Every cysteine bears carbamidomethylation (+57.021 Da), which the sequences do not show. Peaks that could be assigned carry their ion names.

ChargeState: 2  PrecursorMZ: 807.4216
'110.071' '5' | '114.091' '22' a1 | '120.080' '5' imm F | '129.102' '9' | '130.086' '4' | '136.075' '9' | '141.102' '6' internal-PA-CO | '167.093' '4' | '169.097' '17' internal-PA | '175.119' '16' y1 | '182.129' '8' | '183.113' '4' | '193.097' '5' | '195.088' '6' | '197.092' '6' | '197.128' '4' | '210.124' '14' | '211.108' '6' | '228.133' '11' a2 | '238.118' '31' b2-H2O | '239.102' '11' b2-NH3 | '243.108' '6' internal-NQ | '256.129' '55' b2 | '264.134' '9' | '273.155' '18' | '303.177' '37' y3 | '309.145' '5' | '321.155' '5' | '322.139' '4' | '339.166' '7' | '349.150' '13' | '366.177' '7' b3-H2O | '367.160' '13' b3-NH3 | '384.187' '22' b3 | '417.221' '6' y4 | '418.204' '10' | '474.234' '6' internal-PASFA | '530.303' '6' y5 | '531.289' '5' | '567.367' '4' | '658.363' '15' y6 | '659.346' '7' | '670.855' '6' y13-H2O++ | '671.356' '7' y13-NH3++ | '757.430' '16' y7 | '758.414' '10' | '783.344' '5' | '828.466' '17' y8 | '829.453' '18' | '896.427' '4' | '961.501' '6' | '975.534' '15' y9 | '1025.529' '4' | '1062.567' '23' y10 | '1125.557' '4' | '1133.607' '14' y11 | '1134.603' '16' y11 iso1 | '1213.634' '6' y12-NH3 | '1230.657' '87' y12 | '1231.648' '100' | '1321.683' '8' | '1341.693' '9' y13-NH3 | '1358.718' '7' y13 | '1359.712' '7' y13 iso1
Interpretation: [+42.0106]-VNQPASFAVQLNGAR (confidence 0.99)
Modifications: acetylation on the N-terminus; Molecular formula: C70H112N22O22; Calculated mass: 1612.8322 Da; Precursor mass error: -2.2 ppm; Intensity explained: 61%; Bonds covered: 12 of 14; Protein's organism: Homo sapiens; Measured neutral mass: 1612.829 Da; Order not fixed by the main ion series: V1-N2, G13-A14

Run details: Material from Homo sapiens was analysed. Digestion enzyme: trypsin. The fragments were produced by HCD.